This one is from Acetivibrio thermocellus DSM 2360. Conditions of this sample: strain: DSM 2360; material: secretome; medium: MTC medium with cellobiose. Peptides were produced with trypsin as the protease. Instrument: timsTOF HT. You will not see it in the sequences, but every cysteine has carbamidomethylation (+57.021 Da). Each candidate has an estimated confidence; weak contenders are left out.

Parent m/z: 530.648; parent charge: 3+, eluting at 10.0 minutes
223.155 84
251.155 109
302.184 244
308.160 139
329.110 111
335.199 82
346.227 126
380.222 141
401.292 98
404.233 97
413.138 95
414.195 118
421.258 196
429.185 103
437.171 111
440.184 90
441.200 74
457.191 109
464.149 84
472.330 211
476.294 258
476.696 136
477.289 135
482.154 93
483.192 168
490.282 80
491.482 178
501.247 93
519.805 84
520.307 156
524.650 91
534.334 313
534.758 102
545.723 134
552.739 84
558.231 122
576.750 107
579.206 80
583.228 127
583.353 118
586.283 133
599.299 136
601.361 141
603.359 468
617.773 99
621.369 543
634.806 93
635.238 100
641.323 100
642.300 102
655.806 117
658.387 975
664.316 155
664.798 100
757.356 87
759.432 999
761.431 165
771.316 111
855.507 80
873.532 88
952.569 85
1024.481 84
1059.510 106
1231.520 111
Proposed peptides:
  HLLGISPLTGEALLR - 0.99
Mods: none
Calculated monoisotopic mass: 1588.9301 Da
Cleavages seen: 9 of 14
Neutral mass: 1588.922 Da
Marked peaks: 401.292 (y3) | 472.330 (y4) | 601.361 (y5) | 658.387 (y6) | 759.432 (y7) | 380.222 (y7++) | 251.155 (b2) | 421.258 (b4) | 534.334 (b5) | 621.369 (b6) | 583.353 (y5-H2O) | 855.507 (y8-NH3) | 476.294 (y9-H2O++) | 519.805 (y10-H2O++) | 346.227 (b3-H2O) | 603.359 (b6-H2O) | 302.184 (b6-H2O++) | 223.155 (a2) | 524.650 (parent-H2O+++)